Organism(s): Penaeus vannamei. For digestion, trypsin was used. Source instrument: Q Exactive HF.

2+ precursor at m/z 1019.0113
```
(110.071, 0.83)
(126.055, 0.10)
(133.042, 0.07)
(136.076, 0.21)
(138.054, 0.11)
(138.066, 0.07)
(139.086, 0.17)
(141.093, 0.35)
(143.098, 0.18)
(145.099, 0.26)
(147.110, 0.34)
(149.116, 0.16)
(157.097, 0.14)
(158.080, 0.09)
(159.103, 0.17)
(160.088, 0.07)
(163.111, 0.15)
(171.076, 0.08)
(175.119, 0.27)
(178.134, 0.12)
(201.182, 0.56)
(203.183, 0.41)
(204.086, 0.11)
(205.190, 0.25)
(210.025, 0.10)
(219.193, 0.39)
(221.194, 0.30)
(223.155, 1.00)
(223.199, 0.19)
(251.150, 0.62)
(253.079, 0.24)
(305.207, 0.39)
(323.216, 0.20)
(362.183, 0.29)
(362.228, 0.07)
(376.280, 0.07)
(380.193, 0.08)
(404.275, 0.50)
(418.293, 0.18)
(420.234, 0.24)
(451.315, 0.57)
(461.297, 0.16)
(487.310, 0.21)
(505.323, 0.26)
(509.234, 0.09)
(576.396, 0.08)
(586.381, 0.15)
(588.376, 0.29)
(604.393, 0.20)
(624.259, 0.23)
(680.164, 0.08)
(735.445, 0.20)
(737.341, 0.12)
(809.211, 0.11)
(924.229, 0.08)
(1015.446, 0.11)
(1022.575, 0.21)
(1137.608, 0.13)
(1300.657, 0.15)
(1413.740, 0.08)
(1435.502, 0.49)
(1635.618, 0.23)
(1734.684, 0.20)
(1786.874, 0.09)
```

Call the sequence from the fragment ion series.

For precursor m/z 1019.0113 and charge 2+: neutral mass 2036.008 Da.

y ladder, starting at 19.018 for water plus a proton, read from the C-terminus:
y1 451.315: +432.297 = K(+304.21)
y2 588.376: +137.061 = H
y3 735.445: +147.069 = F
y(n) 1022.575: +287.130 = maybe M + R, or T + W; order not shown
y(n) 1137.608: +115.033 = D
y(n) 1300.657: +163.049 = Y
y(n) 1413.740: +113.083 = L/I
Difference between MH+ and the last y ion: 623.28 = an open gap

b series read N-terminus first; origin at a proton (1.007):
b2 251.150: +250.143 = maybe H + L/I; order not shown
b3 380.193: +129.043 = E
b4 509.234: +129.041 = E
b5 624.259: +115.025 = D
b6 737.341: +113.082 = L/I
b8 1015.446: +278.105 = maybe D + Y, or F + M; order not shown

These singly charged ions give only part of the sequence: [gap 250.143]EEDLYD[gap 287.130]FHK[iTRAQ8plex]. Mass does not tell L from I, so L stands for either.

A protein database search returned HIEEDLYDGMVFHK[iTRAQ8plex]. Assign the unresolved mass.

250.143 = HI (calculated 250.143)
287.130 = GMV (calculated 287.130)
Its calculated mass is 2035.998 Da, and the precursor gives 2036.008.

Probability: 99%
Fragment annotation: 451.315: y1; 588.376: y2; 735.445: y3; 1022.575: y6; 1137.608: y7; 1300.657: y8; 1413.740: y9; 1786.874: y12; 251.150: b2; 380.193: b3; 509.234: b4; 624.259: b5; 737.341: b6; 1015.446: b8; 362.183: b3-H2O; 223.155: a2; 110.071: imm(H); 136.076: imm(Y)